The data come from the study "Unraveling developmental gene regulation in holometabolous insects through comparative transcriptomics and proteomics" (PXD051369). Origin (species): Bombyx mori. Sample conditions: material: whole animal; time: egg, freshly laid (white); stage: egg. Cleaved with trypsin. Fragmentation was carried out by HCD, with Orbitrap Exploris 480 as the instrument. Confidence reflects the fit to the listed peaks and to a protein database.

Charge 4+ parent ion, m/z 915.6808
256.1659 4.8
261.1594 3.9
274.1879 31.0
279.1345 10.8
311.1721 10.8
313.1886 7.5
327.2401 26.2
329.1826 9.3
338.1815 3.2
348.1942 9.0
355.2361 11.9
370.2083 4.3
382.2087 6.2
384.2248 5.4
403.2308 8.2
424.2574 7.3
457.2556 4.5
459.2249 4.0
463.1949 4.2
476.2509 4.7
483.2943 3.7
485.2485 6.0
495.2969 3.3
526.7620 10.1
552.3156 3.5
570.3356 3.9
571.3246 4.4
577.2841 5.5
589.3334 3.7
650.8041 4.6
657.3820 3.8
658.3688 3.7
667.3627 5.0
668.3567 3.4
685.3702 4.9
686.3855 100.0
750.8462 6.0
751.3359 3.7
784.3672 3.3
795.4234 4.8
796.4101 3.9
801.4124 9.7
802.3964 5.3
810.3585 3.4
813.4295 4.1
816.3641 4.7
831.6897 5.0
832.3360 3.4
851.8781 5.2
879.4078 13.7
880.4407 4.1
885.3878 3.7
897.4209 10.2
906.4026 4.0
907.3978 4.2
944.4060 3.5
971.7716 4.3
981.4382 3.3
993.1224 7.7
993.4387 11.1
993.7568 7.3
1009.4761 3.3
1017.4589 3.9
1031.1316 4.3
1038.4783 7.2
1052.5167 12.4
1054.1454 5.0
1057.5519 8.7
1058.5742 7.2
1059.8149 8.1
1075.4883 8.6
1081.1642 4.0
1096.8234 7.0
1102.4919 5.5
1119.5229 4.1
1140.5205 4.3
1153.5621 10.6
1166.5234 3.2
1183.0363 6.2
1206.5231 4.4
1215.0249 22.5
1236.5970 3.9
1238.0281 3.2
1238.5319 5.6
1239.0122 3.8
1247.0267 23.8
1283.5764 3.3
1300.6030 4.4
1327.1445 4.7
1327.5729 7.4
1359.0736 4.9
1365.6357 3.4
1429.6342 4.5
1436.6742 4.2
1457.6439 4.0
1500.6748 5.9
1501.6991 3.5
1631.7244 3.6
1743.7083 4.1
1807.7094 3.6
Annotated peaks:
internal AAI: 256.1659
internal IF: 261.1594
y2+: 274.1879
internal IQS-H2O: 311.1721
internal AIQ: 313.1886
a4+: 327.2401
internal IQS: 329.1826
internal ISH: 338.1815
internal SIF: 348.1942
b4+: 355.2361
internal AAIQ: 384.2248
y3+: 403.2308
internal QSIF: 476.2509
b5+: 483.2943
internal FISH: 485.2485
y9++: 526.7620
b6-H2O+: 552.3156
b6+: 570.3356
y5-H2O+: 571.3246
y10++: 577.2841
y5+: 589.3334
y11++: 650.8041
y6+: 686.3855
y13++: 750.8462
y14-CH4SO++: 784.3672
y7+: 801.4124
y14++: 816.3641
y22+++: 831.6897
y15++: 851.8781
y24+++: 906.4026
y16-NH3++: 907.3978
y17++: 981.4382
y26+++: 993.1224
y9+: 1052.5167
y28+++: 1059.8149
y29+++: 1102.4919
y10+: 1153.5621
y11-CH4SO+: 1236.5970
y22-H2O++: 1238.0281
y22-NH3++: 1238.5319
y22++: 1247.0267
y11-NH3+: 1283.5764
y11+: 1300.6030
y24++: 1359.0736
y12-CH4SO+: 1365.6357
y12+: 1429.6342
y13-CH4SO+: 1436.6742
y13+: 1500.6748
y14+: 1631.7244
Top candidate: VAAIQSIFISHPTGEM(ox)MQAMAEM(ox)THNDPSVEVR
Confidence: more likely than not, 80%
Next best: VAAIQSIFISHPTGEMM(ox)QAMAEM(ox)THNDPSVEVR - less likely, 15%
The site of the modification is ambiguous.
Neutral mass: 3658.694 Da